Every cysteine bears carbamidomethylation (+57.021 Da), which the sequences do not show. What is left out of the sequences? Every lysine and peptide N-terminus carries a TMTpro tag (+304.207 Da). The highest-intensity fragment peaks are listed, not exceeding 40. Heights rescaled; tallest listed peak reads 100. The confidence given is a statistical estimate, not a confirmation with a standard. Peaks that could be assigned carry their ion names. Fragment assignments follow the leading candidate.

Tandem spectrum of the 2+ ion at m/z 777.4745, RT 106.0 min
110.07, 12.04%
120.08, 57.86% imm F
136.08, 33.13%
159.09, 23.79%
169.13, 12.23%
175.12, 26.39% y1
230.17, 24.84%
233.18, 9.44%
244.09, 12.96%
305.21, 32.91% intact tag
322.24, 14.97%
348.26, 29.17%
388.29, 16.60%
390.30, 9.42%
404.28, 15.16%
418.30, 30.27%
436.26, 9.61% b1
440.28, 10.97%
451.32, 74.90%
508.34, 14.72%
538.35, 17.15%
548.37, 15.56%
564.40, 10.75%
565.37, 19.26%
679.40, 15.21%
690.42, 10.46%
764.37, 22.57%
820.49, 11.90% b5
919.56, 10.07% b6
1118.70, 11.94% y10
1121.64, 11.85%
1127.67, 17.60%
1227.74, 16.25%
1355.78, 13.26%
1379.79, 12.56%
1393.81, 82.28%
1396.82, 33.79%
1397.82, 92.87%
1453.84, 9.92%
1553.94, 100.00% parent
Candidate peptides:
* MTIIGVILSFR 90%
Formula: C66[13C]7H125N15[15N]2O17S
Theoretical neutral mass: 1552.9336 Da
Precursor mass error: +0.6 ppm
Intensity explained: 26%
Bonds covered: 4 of 10
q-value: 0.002
Neutral mass: 1552.934 Da
Stretches of unproven order: T2-G5, I7-F10

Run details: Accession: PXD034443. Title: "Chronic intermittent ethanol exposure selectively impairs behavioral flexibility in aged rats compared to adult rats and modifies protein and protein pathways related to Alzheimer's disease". The sample material stems from Rattus norvegicus. Conditions of this sample: material: hippocampus; time: young adult (8 weeks old at start); tmt mix: ethanol gavage and water gavage rats; fraction: 18. Proteolysis: trypsin. Acquisition instrument: Q Exactive HF.